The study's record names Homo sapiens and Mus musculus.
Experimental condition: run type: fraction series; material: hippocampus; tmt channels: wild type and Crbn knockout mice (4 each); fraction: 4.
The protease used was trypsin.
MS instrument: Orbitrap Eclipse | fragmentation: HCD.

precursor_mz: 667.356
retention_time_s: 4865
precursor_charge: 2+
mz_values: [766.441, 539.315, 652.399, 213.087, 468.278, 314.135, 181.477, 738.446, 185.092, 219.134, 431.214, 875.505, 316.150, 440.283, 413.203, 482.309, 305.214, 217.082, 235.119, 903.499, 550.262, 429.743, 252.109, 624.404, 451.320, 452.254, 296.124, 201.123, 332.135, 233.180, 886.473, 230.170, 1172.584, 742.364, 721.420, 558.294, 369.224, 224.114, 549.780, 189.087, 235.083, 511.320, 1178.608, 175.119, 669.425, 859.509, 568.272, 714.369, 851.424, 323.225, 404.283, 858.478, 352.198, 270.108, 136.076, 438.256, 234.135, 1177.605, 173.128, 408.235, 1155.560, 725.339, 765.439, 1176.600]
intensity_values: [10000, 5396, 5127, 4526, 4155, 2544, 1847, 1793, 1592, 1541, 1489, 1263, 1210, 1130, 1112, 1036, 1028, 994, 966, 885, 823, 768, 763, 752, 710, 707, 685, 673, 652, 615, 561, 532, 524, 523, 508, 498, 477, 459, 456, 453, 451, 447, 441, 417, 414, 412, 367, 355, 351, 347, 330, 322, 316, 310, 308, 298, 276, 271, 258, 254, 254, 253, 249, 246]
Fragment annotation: {"219.134": "y2", "431.214": "y4", "568.272": "y5", "468.278": "b1", "539.315": "b2", "652.399": "b3", "766.441": "b4", "903.499": "b5", "452.254": "b5++", "558.294": "b7++", "201.123": "y2-H2O", "316.150": "y3-H2O", "413.203": "y4-H2O", "550.262": "y5-H2O", "886.473": "b5-NH3", "549.780": "b7-NH3++", "440.283": "a1", "511.320": "a2", "624.404": "a3", "738.446": "a4", "875.505": "a5", "185.092": "internal-PD-CO", "189.087": "internal-DT-CO", "213.087": "internal-PD", "217.082": "internal-DT", "224.114": "internal-NH-CO", "235.119": "internal-HP", "252.109": "internal-NH", "296.124": "internal-PDT-H2O", "314.135": "internal-PDT", "136.076": "imm. Y", "305.214": "whole tag"}
Peptide candidates:
#1 [TMTpro]-YALNHPDTV, very strong
PTMs: a TMTpro tag on the N-terminus
Explained intensity: 78%
Observed mass: 1332.697 Da